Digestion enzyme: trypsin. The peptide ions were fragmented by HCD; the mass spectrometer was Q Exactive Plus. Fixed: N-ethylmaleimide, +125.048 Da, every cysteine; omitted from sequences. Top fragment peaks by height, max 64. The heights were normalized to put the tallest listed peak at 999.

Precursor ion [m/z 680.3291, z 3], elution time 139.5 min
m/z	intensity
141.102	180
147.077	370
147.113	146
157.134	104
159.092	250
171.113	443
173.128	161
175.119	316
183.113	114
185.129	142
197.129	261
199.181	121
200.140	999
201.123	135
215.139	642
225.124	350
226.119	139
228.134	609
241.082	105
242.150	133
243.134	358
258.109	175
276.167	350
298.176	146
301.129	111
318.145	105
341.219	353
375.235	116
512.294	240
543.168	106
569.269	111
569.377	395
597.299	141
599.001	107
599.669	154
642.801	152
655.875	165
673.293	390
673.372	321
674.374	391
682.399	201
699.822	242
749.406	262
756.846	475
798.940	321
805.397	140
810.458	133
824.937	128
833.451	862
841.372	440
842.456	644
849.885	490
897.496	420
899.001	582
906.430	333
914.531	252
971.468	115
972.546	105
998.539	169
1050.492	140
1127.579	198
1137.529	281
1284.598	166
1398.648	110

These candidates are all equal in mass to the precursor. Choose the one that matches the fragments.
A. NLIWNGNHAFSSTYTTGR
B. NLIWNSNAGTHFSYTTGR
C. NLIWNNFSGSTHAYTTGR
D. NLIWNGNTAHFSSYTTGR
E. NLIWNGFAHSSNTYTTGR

Best fit: C
Matched b and y fragment ions: 9 for A, 9 for B, 14 for C, 9 for D and 9 for E.

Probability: 0.99
Ion assignments: {"159.092": "immonium W", "175.119": "y1", "200.140": "a2", "228.134": "b2", "341.219": "b3", "569.269": "y11^2", "597.299": "y5", "642.801": "y12^2", "699.822": "y13^2", "756.846": "y14^2", "805.397": "y7", "841.372": "y15-NH3^2", "849.885": "y15^2", "971.468": "b8-H2O", "1050.492": "y10", "1137.529": "y11", "1284.598": "y12", "1398.648": "y13"}